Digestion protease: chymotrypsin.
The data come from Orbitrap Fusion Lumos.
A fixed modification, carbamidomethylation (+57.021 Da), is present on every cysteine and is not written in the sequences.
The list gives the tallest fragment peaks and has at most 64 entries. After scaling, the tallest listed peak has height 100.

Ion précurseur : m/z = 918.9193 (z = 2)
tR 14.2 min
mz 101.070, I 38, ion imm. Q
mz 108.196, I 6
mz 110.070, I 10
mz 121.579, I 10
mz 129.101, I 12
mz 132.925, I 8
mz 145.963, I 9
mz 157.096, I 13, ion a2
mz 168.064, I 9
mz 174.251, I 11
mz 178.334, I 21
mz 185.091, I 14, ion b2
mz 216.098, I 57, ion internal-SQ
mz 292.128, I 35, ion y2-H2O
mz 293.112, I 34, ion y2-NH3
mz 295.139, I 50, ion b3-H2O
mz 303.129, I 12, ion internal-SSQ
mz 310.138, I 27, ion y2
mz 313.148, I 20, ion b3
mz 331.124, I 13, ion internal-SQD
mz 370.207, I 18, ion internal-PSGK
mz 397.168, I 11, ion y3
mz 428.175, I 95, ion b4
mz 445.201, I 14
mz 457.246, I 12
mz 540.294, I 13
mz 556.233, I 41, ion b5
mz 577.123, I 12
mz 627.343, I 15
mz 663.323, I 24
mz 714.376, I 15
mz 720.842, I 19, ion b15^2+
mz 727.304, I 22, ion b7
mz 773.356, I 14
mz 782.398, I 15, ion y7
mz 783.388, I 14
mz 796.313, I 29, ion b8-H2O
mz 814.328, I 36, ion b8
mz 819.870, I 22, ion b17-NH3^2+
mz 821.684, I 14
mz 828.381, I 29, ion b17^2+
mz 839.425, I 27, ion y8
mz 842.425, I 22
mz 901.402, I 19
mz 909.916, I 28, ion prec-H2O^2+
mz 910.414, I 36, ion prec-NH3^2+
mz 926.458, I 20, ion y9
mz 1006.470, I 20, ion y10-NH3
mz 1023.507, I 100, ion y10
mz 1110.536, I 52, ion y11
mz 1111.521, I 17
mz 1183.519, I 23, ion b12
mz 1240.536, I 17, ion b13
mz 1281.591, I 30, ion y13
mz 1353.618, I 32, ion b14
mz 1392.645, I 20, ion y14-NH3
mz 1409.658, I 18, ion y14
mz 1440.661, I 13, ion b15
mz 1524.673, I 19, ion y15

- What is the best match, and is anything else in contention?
  1) PSQDQGNSPSGKGISSQY [secure, 99%]